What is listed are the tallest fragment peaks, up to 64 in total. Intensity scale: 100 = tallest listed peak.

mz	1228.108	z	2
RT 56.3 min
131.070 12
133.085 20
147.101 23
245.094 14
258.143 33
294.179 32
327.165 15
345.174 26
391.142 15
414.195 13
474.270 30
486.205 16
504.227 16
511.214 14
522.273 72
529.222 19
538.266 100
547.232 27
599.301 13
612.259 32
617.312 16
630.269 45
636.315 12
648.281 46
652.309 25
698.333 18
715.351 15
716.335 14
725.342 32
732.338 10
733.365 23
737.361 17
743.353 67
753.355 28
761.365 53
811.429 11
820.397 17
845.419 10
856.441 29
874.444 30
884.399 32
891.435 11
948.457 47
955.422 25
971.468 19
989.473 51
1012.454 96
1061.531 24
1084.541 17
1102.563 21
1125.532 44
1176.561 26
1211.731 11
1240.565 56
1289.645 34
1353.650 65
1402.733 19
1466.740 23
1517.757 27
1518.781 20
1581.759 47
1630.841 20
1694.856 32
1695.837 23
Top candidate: SGLSSDTLLDILDLGAMTNPM[+15.9949]FK
Conf.: toss-up, 55%
Close rivals: SGLSSDTLLDILDLGAM[+15.9949]TNPMFK (toss-up, 45%)
Observed mass: 2454.201 Da
Explained peaks (first sequence): {"internal PM[+15.9949]": 245.094, "b3": 258.143, "y2": 294.179, "b4-H2O": 327.165, "b4": 345.174, "internal SSDT": 391.142, "b5-H2O": 414.195, "y4-CH4SO": 474.270, "b6-H2O": 529.222, "y4": 538.266, "b6": 547.232, "b7-H2O": 630.269, "b7": 648.281, "y5": 652.309, "a8": 733.365, "b8-H2O": 743.353, "y6": 753.355, "b8": 761.365, "y7-CH4SO": 820.397, "b9-H2O": 856.441, "b9": 874.444, "y7": 884.399, "y8-CH4SO": 891.435, "y9-CH4SO": 948.457, "b10-H2O": 971.468, "b10": 989.473, "y9": 1012.454, "b11-H2O": 1084.541, "b11": 1102.563, "y10": 1125.532, "y11-CH4SO": 1176.561, "y11": 1240.565, "y12-CH4SO": 1289.645, "y12": 1353.650, "y13-CH4SO": 1402.733, "y13": 1466.740, "y14-CH4SO": 1517.757, "y14": 1581.759, "y15-CH4SO": 1630.841, "y15": 1694.856}

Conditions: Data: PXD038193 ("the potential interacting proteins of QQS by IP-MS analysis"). The sample under study is from Arabidopsis thaliana. Recorded for this sample: material: anthers; time: flower stage 12-15; genotype: QQS overexpression (35S:QQS-Flag); extract: anti-FLAG immunoprecipitation. Enzyme: trypsin. Fragmentation: HCD; instrument: LTQ.